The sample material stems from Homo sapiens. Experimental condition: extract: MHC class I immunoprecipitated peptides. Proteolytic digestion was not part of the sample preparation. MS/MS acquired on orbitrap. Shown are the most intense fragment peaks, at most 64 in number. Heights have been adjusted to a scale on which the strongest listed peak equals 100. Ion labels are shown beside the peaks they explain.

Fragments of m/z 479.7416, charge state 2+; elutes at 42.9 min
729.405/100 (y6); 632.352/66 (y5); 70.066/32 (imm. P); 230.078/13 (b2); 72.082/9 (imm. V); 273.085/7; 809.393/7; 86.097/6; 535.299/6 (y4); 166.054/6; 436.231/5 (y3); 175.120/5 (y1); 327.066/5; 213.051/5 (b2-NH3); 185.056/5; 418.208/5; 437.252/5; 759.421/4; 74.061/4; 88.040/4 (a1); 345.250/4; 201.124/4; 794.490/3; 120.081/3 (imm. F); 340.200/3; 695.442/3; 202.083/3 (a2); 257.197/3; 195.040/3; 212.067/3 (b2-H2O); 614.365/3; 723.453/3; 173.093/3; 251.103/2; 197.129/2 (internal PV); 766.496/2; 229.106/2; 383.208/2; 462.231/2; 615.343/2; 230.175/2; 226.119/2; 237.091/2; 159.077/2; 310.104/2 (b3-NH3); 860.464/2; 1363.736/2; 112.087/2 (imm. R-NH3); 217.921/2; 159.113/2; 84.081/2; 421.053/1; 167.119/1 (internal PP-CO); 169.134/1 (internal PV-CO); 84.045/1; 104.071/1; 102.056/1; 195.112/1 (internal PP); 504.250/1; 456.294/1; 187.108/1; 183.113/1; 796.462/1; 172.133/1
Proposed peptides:
1) DNPPVFNR (confident)
Chemical formula: C42H63N13O13; Calculated monoisotopic mass: 957.4668 Da; Mass error: +1.9 ppm; Matched intensity: 68%; Bond coverage: 5 of 7; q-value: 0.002; Protein: Protocadherin gamma-B5 (PCDHGB5, Q9Y5G0); Protein positions: 237-244; Species: Homo sapiens; Neutral mass: 957.469 Da